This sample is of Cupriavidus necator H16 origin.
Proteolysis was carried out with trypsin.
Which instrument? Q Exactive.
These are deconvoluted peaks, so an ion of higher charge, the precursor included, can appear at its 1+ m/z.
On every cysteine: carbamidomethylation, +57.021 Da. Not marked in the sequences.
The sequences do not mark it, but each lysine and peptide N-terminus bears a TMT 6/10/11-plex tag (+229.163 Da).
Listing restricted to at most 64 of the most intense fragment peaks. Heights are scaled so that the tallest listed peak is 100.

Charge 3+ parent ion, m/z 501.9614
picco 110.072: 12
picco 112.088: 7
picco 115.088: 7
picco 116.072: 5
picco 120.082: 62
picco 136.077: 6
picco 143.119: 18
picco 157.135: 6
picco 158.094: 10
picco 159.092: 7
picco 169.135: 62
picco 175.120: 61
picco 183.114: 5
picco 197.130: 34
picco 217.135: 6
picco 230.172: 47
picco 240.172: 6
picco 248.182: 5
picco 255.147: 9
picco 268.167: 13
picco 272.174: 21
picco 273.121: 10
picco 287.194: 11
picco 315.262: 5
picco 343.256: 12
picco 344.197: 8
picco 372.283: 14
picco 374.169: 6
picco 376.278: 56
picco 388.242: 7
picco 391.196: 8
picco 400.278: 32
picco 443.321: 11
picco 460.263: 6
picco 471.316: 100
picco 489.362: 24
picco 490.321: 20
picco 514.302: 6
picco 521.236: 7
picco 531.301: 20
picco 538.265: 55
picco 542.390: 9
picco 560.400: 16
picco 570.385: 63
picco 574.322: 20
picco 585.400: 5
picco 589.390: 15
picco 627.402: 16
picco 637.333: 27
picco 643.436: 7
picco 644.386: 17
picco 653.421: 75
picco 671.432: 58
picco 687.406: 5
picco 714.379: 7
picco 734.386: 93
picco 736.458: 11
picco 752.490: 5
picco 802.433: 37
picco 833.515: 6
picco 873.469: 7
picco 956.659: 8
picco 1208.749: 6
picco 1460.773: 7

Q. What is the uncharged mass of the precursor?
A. 1502.862 Da, found by subtracting 1.00728 from the m/z and multiplying the difference by 3.

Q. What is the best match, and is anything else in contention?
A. GLAVTVPVFTDR
Conf.: 0.99
Other contenders: n/a

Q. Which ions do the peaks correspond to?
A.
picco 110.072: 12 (n/a)
picco 112.088: 7 (imm. R-NH3)
picco 115.088: 7 (n/a)
picco 116.072: 5 (n/a)
picco 120.082: 62 (imm. F)
picco 136.077: 6 (n/a)
picco 143.119: 18 (n/a)
picco 157.135: 6 (n/a)
picco 158.094: 10 (y1-NH3+)
picco 159.092: 7 (n/a)
picco 169.135: 62 (int(VP-CO))
picco 175.120: 61 (y1+)
picco 183.114: 5 (n/a)
picco 197.130: 34 (int(VP))
picco 217.135: 6 (n/a)
picco 230.172: 47 (tag ion)
picco 240.172: 6 (n/a)
picco 248.182: 5 (n/a)
picco 255.147: 9 (n/a)
picco 268.167: 13 (n/a)
picco 272.174: 21 (n/a)
picco 273.121: 10 (y2-NH3+)
picco 287.194: 11 (b1+)
picco 315.262: 5 (n/a)
picco 343.256: 12 (n/a)
picco 344.197: 8 (int(PVF))
picco 372.283: 14 (a2+)
picco 374.169: 6 (y3-NH3+)
picco 376.278: 56 (n/a)
picco 388.242: 7 (n/a)
picco 391.196: 8 (y3+)
picco 400.278: 32 (b2+)
picco 443.321: 11 (a3+)
picco 460.263: 6 (n/a)
picco 471.316: 100 (b3+)
picco 489.362: 24 (n/a)
picco 490.321: 20 (n/a)
picco 514.302: 6 (n/a)
picco 521.236: 7 (y4-NH3+)
picco 531.301: 20 (n/a)
picco 538.265: 55 (y4+)
picco 542.390: 9 (a4+)
picco 560.400: 16 (n/a)
picco 570.385: 63 (b4+)
picco 574.322: 20 (n/a)
picco 585.400: 5 (n/a)
picco 589.390: 15 (n/a)
picco 627.402: 16 (n/a)
picco 637.333: 27 (y5+)
picco 643.436: 7 (a5+)
picco 644.386: 17 (n/a)
picco 653.421: 75 (b5-H2O+)
picco 671.432: 58 (b5+)
picco 687.406: 5 (n/a)
picco 714.379: 7 (n/a)
picco 734.386: 93 (y6+)
picco 736.458: 11 (n/a)
picco 752.490: 5 (b6-H2O+)
picco 802.433: 37 (n/a)
picco 833.515: 6 (n/a)
picco 873.469: 7 (n/a)
picco 956.659: 8 (n/a)
picco 1208.749: 6 (n/a)
picco 1460.773: 7 (n/a)